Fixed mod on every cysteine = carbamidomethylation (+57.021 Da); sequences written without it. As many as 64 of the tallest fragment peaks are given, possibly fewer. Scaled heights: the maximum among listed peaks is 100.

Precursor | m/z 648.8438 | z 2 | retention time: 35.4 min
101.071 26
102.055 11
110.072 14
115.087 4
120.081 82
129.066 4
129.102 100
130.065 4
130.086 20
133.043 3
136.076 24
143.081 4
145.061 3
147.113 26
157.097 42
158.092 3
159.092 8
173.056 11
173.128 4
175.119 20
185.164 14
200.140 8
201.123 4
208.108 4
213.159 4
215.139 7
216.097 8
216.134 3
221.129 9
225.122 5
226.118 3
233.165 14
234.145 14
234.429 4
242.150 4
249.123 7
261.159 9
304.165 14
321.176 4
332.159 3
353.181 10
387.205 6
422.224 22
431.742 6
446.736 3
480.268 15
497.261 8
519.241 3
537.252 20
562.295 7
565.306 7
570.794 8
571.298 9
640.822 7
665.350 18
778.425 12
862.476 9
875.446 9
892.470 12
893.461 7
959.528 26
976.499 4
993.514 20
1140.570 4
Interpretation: [Carbamyl]-LFTNLKDTSSK, probability 0.99
Elemental formula: C56H93N15O20; Explained intensity: 60%; Bonds covered: 10 of 10
Labelled peaks: a1 = 129.102 | immonium F = 120.081 | b1 = 157.097 | y1 = 147.113 | y4 = 422.224 | y5 = 537.252 | y1-17 = 130.086 | y9 = 993.514 | y6 = 665.350 | b2 = 304.165 | y2 = 234.145 | y7 = 778.425 | y8 = 892.470 | y10(2+) M+1 = 571.298 | b7 = 875.446 | int(FT-28) = 221.129 | int(TN) = 216.097 | y10(2+) = 570.794 | y9(2+) = 497.261 | int(FT) = 249.123 | b3-18 = 387.205 | b8 = 976.499 | y10 = 1140.570 | y3 = 321.176 | y2-18 = 216.134 | y8(2+) = 446.736 | y5-18 = 519.241

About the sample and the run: The sample was sourced from Homo sapiens. Sample conditions: material: lung tissue; clinical group: lung squamous cell carcinoma tumor; method: label-free LC-MS/MS, Q Exactive, basic reversed-phase fractionation; fraction: bRPLC fraction 11. The protein sample was treated with trypsin for digestion. Fragment ions were generated by HCD.